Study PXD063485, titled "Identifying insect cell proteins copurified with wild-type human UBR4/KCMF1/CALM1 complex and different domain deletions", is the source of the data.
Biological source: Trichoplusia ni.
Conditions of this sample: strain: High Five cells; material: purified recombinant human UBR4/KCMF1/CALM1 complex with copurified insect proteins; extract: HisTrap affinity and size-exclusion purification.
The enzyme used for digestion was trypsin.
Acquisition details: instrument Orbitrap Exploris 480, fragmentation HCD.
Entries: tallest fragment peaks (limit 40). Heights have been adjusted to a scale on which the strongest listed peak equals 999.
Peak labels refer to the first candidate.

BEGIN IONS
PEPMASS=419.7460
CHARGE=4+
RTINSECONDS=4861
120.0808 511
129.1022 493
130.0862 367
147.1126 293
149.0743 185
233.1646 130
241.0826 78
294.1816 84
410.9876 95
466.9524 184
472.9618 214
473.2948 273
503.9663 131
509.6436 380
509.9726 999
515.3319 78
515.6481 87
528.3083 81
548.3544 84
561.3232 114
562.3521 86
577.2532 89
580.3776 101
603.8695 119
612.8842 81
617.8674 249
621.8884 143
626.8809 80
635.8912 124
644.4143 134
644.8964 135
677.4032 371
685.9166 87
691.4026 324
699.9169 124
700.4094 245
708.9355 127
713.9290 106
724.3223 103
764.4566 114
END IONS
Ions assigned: 147.1126 y1; 294.1816 y2; 580.3776 y9 2+; 644.4143 y10 2+; 708.9355 y11 2+; 472.9618 y11 3+; 515.6481 y12 3+; 129.1022 y1-H2O; 130.0862 y1-NH3; 515.3319 y8-NH3 2+; 635.8912 y10-NH3 2+; 764.4566 y12-NH3 2+; 120.0808 imm(F); 473.2948 y11 3+ iso1
Putative peptide: MQEQLRTIRLLFK [99%]
Mods: none
Calculated monoisotopic mass: 1674.9603 Da
Precursor error: -3.2 ppm
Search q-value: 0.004
Organism: Trichoplusia ni
Precursor neutral mass: 1674.955 Da